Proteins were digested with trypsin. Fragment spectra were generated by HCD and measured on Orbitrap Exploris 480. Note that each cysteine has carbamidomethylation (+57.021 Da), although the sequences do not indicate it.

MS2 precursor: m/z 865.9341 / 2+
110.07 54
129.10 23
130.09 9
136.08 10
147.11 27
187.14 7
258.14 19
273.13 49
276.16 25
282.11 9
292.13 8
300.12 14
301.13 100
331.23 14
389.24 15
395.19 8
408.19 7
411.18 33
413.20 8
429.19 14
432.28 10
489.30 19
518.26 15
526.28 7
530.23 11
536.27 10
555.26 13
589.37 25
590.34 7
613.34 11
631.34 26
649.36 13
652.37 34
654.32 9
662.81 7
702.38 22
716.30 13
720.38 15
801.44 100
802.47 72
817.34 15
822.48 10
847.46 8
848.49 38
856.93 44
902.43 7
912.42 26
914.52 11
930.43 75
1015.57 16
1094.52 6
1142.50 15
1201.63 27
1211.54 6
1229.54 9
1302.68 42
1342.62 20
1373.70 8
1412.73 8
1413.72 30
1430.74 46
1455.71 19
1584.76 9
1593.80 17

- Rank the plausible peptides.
  HYQTGETIPDSLIEK (99%)

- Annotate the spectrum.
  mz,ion
801.44,y7
301.13,b2
930.43,b8
110.07,imm. H
273.13,a2
1430.74,y13
856.93,precursor-H2O(2+)
1302.68,y12
411.18,b3-H2O
1413.72,y13-NH3
147.11,y1
1201.63,y11
912.42,b8-H2O
276.16,y2
129.10,y1-H2O
1342.62,b12
258.14,y2-H2O
1455.71,b13
1593.80,y14
1015.57,y9
389.24,y3
817.34,b7
1142.50,b10
300.12,PDS internal
429.19,b3
716.30,b6
530.23,b4
914.52,y8
136.08,imm. Y
1229.54,b11
282.11,PDS-H2O internal
130.09,y1-NH3
1584.76,b14
292.13,YQ internal
413.20,IPDS internal
1412.73,y13-H2O
662.81,b12-H2O(2+)
526.28,PDSLI internal
902.43,a8
1211.54,b11-H2O